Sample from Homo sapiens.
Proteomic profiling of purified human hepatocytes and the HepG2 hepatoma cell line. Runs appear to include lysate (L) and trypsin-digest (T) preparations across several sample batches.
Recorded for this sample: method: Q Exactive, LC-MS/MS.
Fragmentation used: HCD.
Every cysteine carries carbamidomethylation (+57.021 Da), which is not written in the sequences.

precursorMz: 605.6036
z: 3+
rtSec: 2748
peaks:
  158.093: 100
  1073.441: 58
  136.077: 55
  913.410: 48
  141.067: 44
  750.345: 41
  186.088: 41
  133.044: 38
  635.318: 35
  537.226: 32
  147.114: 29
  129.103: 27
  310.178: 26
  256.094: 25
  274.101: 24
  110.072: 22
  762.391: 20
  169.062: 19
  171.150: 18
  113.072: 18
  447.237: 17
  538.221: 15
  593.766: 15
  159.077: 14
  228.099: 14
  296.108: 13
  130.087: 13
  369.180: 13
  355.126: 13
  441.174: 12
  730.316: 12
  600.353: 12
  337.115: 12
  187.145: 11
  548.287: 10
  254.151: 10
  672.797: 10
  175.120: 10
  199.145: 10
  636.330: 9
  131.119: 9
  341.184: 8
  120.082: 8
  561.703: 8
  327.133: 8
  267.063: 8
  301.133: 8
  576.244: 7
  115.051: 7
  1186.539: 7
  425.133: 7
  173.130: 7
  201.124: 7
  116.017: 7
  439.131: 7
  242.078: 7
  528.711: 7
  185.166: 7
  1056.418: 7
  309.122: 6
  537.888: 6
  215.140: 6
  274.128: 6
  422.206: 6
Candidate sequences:
1. (ac)-KNADGTICYDSTHYK (strong)
Modified residues: acetylation on the N-terminus
Chemical formula: C77H115N21O28S
Bond coverage: 11 of 14
From protein: Aldo-keto reductase family 1 member A1 (AKR1A1, P14550)
Location: 127-141
Measured neutral mass: 1813.789 Da
Assignments: 147.11 (y1), 310.18 (y2), 447.24 (y3), 548.29 (y4), 635.32 (y5), 750.35 (y6), 913.41 (y7), 1073.44 (y8), 537.23 (y8(2+)), 593.77 (y9(2+)), 672.80 (y11(2+)), 730.32 (y12(2+)), 129.10 (y1-H2O), 130.09 (y1-NH3), 1056.42 (y8-NH3), 528.71 (y8-NH3(2+)), 439.13 (int(CYD)), 441.17 (int(DSTH)), 110.07 (imm H), 133.04 (imm C(cam)), 136.08 (imm Y)